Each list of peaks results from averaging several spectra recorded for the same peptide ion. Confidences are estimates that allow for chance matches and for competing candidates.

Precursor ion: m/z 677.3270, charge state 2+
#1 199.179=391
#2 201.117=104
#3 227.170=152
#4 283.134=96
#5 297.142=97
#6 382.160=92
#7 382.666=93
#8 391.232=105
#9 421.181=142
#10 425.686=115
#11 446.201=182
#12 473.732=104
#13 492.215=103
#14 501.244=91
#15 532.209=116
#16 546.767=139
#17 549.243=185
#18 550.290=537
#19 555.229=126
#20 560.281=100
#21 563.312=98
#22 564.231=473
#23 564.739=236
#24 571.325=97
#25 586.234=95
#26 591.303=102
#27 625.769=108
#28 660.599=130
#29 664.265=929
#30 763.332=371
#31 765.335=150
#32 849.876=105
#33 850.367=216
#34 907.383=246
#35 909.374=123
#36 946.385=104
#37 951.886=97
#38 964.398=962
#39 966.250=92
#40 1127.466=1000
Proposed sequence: IIYGGSVN[+0.9840]GANC[+57.0215]K, 99%
Calculated monoisotopic mass: 1352.6395 Da | Intensity explained: 70% | Backbone bonds with an ion: 9 of 12
Peak annotations:
#1 199.179=391 <a2+>
#2 201.117=104 <?>
#3 227.170=152 <b2+>
#4 283.134=96 <?>
#5 297.142=97 <?>
#6 382.160=92 <y7++>
#7 382.666=93 <?>
#8 391.232=105 <?>
#9 421.181=142 <y3+>
#10 425.686=115 <y8++>
#11 446.201=182 <?>
#12 473.732=104 <?>
#13 492.215=103 <y4+>
#14 501.244=91 <?>
#15 532.209=116 <y5-NH3+>
#16 546.767=139 <?>
#17 549.243=185 <y5+>
#18 550.290=537 <?>
#19 555.229=126 <y11-H2O++>
#20 560.281=100 <?>
#21 563.312=98 <a6+>
#22 564.231=473 <y11++>
#23 564.739=236 <y11++ isotope>
#24 571.325=97 <?>
#25 586.234=95 <?>
#26 591.303=102 <b6+>
#27 625.769=108 <?>
#28 660.599=130 <?>
#29 664.265=929 <y6+>
#30 763.332=371 <y7+>
#31 765.335=150 <?>
#32 849.876=105 <?>
#33 850.367=216 <y8+>
#34 907.383=246 <y9+>
#35 909.374=123 <?>
#36 946.385=104 <y10-H2O+>
#37 951.886=97 <?>
#38 964.398=962 <y10+>
#39 966.250=92 <?>
#40 1127.466=1000 <y11+>

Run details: Derived from Zea mays. Fragmentation: CID.